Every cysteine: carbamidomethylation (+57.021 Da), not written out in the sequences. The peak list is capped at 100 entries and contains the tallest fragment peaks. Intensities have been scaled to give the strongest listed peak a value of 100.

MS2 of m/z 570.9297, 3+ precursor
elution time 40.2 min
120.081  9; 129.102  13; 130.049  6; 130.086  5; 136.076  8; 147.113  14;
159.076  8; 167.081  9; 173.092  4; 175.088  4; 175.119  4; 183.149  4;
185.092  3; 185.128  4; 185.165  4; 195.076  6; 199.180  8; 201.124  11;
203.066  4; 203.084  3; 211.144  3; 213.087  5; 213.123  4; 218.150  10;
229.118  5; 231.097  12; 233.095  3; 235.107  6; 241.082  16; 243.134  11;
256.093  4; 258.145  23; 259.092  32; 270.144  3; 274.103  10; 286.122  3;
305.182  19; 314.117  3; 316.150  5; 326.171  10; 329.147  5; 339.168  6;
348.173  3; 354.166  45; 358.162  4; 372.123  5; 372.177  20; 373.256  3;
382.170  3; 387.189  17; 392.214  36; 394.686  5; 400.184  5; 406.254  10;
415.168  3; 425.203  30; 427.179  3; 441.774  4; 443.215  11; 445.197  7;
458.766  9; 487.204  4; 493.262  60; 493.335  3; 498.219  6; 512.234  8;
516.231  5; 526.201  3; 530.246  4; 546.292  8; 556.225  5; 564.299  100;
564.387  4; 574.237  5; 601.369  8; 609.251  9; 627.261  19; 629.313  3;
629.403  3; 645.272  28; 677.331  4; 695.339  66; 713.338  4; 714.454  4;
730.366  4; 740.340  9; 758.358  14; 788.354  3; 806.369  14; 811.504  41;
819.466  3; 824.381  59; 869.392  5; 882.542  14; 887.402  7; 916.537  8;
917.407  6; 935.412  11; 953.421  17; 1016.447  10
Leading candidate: EELASDLEEMATSSAK
Certainty: 99%
Molecular formula: C69H115N17O31S
Calculated monoisotopic mass: 1709.7666 Da
Precursor error: +0.4 ppm
Bonds covered: 14 of 15
Protein match: Nucleolar protein 56 (Nop56, Q9D6Z1)
Protein positions: 509-524
Protein's organism: Mus musculus
Measured neutral mass: 1709.767 Da
Residues the ladder does not order: none
Peak identities: 129.102 y1-H2O, 130.086 y1-NH3, 147.113 y1, 159.076 internal AS, 173.092 internal AT, 175.088 internal MA-CO, 185.128 internal LA, 201.124 y2-NH3, 203.066 internal SD, 203.084 internal MA, 218.150 y2, 229.118 internal DL, 231.097 a2, 241.082 b2-H2O, 243.134 internal EL, 256.093 internal ASD-H2O, 259.092 b2, 274.103 internal ASD, 305.182 y3, 316.150 internal SDL, 339.168 y7-H2O 2+, 348.173 y7 2+, 354.166 b3-H2O, 358.162 internal DLE, 372.177 b3, 387.189 internal LASD, 392.214 y4, 425.203 b4-H2O, 443.215 b4, 487.204 internal DLEE, 493.262 y5, 512.234 b5-H2O, 530.246 b5, 546.292 y6-H2O, 564.299 y6, 627.261 b6-H2O, 645.272 b6, 677.331 y7-H2O, 695.339 y7, 730.366 a7, 740.340 b7-H2O, 758.358 b7, 806.369 y8-H2O, 824.381 y8, 869.392 b8-H2O, 887.402 b8, 935.412 y9-H2O, 953.421 y9, 1016.447 b9

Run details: The origin of the sample is Mus musculus. Sample conditions: strain: B16F10; material: cells; genotype: stable expression of TurboID-MFN2; extract: streptavidin pull-down of biotinylated proteins. The protease here was trypsin. Instrument: Q Exactive; fragmentation: HCD.